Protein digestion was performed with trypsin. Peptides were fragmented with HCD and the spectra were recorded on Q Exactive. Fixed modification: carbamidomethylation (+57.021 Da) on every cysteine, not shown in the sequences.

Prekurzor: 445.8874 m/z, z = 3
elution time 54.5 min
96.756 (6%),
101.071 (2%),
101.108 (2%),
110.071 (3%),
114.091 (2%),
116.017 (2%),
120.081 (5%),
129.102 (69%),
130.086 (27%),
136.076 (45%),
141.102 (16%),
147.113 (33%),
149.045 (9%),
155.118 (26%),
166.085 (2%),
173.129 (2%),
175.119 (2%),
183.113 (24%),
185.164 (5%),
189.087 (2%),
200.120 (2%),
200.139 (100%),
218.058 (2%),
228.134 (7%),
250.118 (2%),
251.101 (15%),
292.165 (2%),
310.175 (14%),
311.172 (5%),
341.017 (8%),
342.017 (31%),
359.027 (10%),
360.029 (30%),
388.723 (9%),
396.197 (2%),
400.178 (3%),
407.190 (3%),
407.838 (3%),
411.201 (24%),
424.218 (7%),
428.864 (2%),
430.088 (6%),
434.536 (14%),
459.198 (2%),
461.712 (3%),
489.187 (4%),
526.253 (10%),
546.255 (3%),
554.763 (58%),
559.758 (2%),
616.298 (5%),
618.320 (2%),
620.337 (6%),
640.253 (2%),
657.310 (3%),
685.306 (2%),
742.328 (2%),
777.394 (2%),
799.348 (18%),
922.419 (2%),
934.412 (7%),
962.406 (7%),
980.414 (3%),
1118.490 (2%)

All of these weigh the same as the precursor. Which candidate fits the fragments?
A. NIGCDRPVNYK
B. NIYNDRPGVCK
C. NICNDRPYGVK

Choose A, NIGCDRPVNYK. The b and y ions that match come to 9 for A, 3 for B and 3 for C.

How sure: 99%
Fragment assignments: 101.108 (imm(K)); 129.102 (y1-18); 130.086 (y1-17); 136.076 (imm(Y)); 147.113 (y1); 200.139 (a2); 218.058 (internal-GC); 228.134 (b2); 292.165 (y2-18); 310.175 (y2); 311.172 (internal-PVN); 388.723 (y6^2+); 407.190 (b7^2+); 424.218 (y3); 489.187 (internal-GCDR); 526.253 (y8^2+); 546.255 (y9-17^2+); 554.763 (y9^2+); 620.337 (y5)